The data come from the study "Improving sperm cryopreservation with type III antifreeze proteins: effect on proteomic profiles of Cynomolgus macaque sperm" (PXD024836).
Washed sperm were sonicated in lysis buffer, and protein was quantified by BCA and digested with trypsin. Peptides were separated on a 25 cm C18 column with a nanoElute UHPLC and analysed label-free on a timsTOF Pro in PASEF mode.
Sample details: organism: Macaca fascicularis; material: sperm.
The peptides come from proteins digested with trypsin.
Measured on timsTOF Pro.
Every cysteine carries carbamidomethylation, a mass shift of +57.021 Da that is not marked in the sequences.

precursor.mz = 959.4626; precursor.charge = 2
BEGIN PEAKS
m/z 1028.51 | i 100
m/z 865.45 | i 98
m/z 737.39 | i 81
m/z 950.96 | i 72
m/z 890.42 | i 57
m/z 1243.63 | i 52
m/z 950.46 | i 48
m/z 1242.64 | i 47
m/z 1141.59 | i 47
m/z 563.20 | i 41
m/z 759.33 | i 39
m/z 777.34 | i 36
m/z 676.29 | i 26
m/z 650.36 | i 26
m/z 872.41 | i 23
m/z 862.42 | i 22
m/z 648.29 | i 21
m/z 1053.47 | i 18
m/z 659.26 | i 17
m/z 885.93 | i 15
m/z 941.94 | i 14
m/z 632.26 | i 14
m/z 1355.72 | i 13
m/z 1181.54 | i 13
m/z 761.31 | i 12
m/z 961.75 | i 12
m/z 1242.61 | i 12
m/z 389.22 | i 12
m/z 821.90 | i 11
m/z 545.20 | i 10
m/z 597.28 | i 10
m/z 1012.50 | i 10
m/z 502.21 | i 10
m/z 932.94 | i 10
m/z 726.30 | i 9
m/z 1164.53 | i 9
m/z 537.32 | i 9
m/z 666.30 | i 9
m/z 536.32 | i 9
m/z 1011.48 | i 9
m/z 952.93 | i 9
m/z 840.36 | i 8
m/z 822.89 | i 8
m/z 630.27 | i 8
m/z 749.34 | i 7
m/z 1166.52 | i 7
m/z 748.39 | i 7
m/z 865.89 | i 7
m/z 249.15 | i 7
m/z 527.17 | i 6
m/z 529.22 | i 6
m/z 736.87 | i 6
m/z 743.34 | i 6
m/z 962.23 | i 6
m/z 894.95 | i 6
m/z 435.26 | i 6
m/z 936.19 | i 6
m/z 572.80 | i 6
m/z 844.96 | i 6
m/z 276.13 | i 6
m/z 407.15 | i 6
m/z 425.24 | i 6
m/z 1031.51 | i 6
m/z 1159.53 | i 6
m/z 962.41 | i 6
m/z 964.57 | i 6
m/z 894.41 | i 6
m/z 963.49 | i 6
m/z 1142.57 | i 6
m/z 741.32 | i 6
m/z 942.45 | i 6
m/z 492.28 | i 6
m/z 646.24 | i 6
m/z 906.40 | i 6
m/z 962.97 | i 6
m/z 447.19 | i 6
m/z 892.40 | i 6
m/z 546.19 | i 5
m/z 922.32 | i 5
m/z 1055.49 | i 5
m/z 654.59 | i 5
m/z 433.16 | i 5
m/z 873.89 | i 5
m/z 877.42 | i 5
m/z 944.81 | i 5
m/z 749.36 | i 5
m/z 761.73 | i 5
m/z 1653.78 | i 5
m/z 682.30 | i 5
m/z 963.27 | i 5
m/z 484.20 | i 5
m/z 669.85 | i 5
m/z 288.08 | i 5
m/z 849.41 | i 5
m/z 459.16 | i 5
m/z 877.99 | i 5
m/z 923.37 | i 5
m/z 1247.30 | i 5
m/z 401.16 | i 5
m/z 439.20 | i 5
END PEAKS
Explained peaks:
| m/z | ion |
|---|---|
| 276.13 | b2 |
| 435.26 | y3 |
| 536.32 | y4 |
| 545.20 | b5-H2O |
| 546.19 | b5-NH3 |
| 563.20 | b5 |
| 648.29 | a6 |
| 650.36 | y5 |
| 659.26 | b6-NH3 |
| 669.85 | y11-NH3^2 |
| 676.29 | b6 |
| 737.39 | y6 |
| 749.34 | a7 |
| 759.33 | b7-H2O |
| 777.34 | b7 |
| 821.90 | y14^2 |
| 862.42 | a8 |
| 865.45 | y7 |
| 872.41 | b8-H2O |
| 877.42 | y15-NH3^2 |
| 885.93 | y15^2 |
| 890.42 | b8 |
| 950.46 | p-H2O^2 |
| 950.96 | p-NH3^2 |
| 1011.48 | y8-NH3 |
| 1028.51 | y8 |
| 1053.47 | b9 |
| 1141.59 | y9 |
| 1164.53 | b10-NH3 |
| 1181.54 | b10 |
| 1242.64 | y10 |
| 1355.72 | y11 |
Top candidate: FQDGDLTLYQSNTFLR, 99%
Modifications: none | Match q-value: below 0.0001 | Neutral mass: 1916.911 Da